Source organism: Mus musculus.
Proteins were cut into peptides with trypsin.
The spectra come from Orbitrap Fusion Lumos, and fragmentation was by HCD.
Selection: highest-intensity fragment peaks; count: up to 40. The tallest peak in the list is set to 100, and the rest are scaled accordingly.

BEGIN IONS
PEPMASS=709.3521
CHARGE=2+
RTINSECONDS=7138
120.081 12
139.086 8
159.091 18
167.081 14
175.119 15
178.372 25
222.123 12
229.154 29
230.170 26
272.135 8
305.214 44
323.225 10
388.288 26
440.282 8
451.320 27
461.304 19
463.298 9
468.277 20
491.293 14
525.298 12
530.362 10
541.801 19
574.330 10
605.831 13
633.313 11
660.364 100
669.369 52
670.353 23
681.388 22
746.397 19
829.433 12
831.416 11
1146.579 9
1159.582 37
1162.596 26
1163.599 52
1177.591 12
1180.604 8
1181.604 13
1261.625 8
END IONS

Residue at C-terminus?
Arginine, written R.

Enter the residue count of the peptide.
Residues: 9.

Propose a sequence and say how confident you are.
1. [TMTpro]-WT[Phospho]LGGMVNR, 99%

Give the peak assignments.
175.119 [y1], 633.313 [y6], 746.397 [y7], 491.293 [b1], 272.135 [y2-NH3], 829.433 [y8-H3PO4], 574.330 [b2-H3PO4], 463.298 [a1], 660.364 [p-H3PO4++], 159.091 [imm(W)], 305.214 [whole tag]

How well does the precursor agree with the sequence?
The theoretical m/z is 709.3528, which gives an error of -0.9 ppm.